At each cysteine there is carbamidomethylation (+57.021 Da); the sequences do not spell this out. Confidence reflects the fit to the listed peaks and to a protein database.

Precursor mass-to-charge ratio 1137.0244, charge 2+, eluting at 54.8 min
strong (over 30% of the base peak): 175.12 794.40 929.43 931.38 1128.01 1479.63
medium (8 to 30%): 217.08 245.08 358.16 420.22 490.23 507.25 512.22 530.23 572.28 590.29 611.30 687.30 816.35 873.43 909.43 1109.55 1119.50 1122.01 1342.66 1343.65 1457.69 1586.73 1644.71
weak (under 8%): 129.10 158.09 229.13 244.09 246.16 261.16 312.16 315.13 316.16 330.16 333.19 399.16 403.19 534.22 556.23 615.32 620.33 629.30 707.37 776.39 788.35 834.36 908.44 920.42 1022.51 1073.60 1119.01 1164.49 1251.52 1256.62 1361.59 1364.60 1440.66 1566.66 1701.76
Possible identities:
  GVSGDRDENSFSLN[Deamidated]SSISSSAR [99%]
PTMs: deamidation on N14 | Theoretical neutral mass: 2272.0204 Da | Precursor mass error: +6.1 ppm | Cleavages seen: 17 of 21 | Source protein: Microtubule-associated protein 2 (MAP2, P11137) | Species: Homo sapiens | Stretches of unproven order: G1-D5
Fragment matches: 794.40 (y8), 1479.63 (b14), 929.43 (y17 2+), 175.12 (y1), 1128.01 (parent-H2O 2+), 245.08 (DE internal), 687.30 (b7), 1343.65 (y13), 1586.73 (y15), 507.25 (y5), 816.35 (b8), 217.08 (DE-CO internal), 1457.69 (y14), 909.43 (y9), 1109.55 (y11), 420.22 (y4), 490.23 (y5-NH3), 572.28 (b6), 129.10 (a2), 620.33 (y6), 707.37 (y7), 1256.62 (y12), 316.16 (y3-NH3), 1022.51 (y10), 403.19 (y4-NH3), 229.13 (y2-NH3), 1701.76 (y16), 1364.60 (b13), 244.09 (EN internal), 333.19 (y3), 1164.49 (b11), 246.16 (y2), 1440.66 (y14-NH3), 776.39 (y8-H2O), 158.09 (y1-NH3), 1566.66 (b15), 1251.52 (b12), 788.35 (a8), 920.42 (y17-H2O 2+)

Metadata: The sample was sourced from Homo sapiens. The sample: clinical group: histologically normal; time: fetal; material: brain; extract: basic reversed-phase peptide fractionation; method: basic reversed-phase fractionation, LTQ Orbitrap Elite; fraction: 18. Proteins were proteolysed with trypsin. The method of fragmentation was HCD.